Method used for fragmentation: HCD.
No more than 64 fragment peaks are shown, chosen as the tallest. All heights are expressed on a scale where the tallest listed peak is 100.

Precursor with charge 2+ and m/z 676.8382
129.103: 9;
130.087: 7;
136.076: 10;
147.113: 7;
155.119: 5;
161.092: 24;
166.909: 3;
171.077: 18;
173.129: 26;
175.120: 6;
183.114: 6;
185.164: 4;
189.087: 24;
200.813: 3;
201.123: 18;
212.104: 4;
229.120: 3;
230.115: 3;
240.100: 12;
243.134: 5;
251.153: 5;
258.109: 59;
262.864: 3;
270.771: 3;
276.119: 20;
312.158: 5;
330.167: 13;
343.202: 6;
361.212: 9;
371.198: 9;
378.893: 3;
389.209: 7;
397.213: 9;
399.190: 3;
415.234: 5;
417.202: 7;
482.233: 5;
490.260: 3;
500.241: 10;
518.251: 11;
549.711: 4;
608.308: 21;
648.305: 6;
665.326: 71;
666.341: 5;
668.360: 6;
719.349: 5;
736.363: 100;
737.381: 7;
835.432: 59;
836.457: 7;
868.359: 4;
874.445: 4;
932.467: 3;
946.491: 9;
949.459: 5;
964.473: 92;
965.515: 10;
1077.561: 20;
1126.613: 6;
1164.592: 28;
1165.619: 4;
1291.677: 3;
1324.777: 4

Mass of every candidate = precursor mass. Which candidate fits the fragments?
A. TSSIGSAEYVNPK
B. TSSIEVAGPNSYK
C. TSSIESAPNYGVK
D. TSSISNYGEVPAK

Option B.

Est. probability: 99%
Ion assignments: 147.113: y1; 397.213: y3; 608.308: y5; 665.326: y6; 736.363: y7; 835.432: y8; 964.473: y9; 1077.561: y10; 1164.592: y11; 189.087: b2; 276.119: b3; 389.209: b4; 518.251: b5; 129.103: y1-H2O; 130.087: y1-NH3; 648.305: y6-NH3; 171.077: b2-H2O; 258.109: b3-H2O; 371.198: b4-H2O; 500.241: b5-H2O; 161.092: a2; 173.129: internal-SI-CO; 183.114: internal-SI-H2O; 201.123: internal-SI; 212.104: internal-PN; 229.120: internal-EV; 243.134: internal-IE; 312.158: internal-SIE-H2O; 330.167: internal-SIE; 417.202: internal-SSIE; 136.076: imm. Y